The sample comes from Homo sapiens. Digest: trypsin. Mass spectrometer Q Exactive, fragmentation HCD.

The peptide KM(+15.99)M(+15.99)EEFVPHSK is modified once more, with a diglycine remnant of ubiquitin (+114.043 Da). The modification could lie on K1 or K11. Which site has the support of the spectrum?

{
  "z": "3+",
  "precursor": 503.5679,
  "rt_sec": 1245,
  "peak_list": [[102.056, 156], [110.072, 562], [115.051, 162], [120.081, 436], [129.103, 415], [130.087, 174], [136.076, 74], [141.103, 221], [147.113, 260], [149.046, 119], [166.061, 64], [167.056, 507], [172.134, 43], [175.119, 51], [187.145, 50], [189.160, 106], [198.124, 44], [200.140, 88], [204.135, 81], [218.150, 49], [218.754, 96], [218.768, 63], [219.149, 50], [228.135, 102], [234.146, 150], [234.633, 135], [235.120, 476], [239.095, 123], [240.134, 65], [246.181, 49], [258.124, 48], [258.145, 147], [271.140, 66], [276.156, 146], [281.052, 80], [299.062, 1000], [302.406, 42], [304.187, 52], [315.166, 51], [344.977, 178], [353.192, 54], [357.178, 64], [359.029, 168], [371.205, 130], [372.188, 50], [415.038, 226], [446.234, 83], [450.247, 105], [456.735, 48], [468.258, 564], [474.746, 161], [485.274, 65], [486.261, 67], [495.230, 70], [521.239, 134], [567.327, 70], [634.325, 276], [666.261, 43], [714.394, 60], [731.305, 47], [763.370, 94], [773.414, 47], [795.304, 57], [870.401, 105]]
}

Ion(s) y1 at 147.113, y2 at 234.146 and y4 at 468.258: match for K1, no match for K11. It sits on K1: K(+114.04)M(+15.99)M(+15.99)EEFVPHSK.

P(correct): 99%
Fragment matches: 102.056 immonium E; 110.072 immonium H; 120.081 immonium F; 129.103 y1-H2O; 130.087 y1-NH3; 147.113 y1; 234.146 y2; 234.633 y4 2+; 353.192 y3-H2O; 371.205 y3; 450.247 y4-H2O; 468.258 y4; 567.327 y5; 666.261 b4; 714.394 y6; 731.305 b5-CH4SO; 795.304 b5